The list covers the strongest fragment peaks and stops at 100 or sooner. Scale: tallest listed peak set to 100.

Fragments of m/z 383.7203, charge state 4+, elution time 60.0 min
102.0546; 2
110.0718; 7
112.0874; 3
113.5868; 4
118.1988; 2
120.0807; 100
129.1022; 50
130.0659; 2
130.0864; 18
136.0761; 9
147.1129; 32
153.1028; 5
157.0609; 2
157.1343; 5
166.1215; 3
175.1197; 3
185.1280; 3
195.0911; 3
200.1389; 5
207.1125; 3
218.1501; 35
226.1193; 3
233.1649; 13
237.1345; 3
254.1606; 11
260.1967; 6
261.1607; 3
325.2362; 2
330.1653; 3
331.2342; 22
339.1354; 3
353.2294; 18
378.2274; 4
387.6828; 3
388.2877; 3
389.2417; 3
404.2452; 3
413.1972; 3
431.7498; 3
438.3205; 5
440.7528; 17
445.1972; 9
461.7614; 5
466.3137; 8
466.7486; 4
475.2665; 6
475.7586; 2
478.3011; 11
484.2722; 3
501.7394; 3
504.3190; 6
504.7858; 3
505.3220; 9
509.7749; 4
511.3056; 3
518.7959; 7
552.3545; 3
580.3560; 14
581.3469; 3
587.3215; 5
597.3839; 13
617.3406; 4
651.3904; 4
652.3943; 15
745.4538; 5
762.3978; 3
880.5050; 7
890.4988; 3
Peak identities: [(112.0874, "imm R-NH3"), (120.0807, "imm F"), (129.1022, "y_1-H2O"), (130.0864, "y_1-NH3"), (147.1129, "y_1"), (157.1343, "internal-IA-CO"), (166.1215, "y_3++"), (185.1280, "internal-IA"), (200.1389, "y_2-H2O"), (218.1501, "y_2"), (233.1649, "internal-FI-CO"), (237.1345, "b_2-NH3"), (254.1606, "b_2"), (261.1607, "internal-FI"), (325.2362, "a_3"), (331.2342, "y_3"), (353.2294, "b_3"), (431.7498, "b_8-H2O++"), (438.3205, "a_4"), (440.7528, "b_8++"), (466.3137, "b_4"), (475.2665, "b_9-H2O++"), (475.7586, "b_9-NH3++"), (478.3011, "y_4"), (484.2722, "b_9++"), (552.3545, "internal-PVLNK"), (580.3560, "b_5"), (880.5050, "b_8")]
Leading candidate: RPVLNKGDSSFIAK
Certainty: secure, 99%
Close rivals: none
PTMs: none | Molecular formula: C68H114N20O20 | Calculated monoisotopic mass: 1530.8518 Da | Share of listed intensity explained: 68% | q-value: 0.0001 | From protein: Cytochrome c oxidase subunit 5A, mitochondrial (COX5A, P00424) | Position in protein: 84-97 | Precursor neutral mass: 1530.852 Da | Residues the ladder does not order: R1-P2, K6-D8

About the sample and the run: The sample under study is from Saccharomyces cerevisiae. Sample conditions: material: mitochondria. Enzyme: trypsin. Recorded on Orbitrap Exploris 480.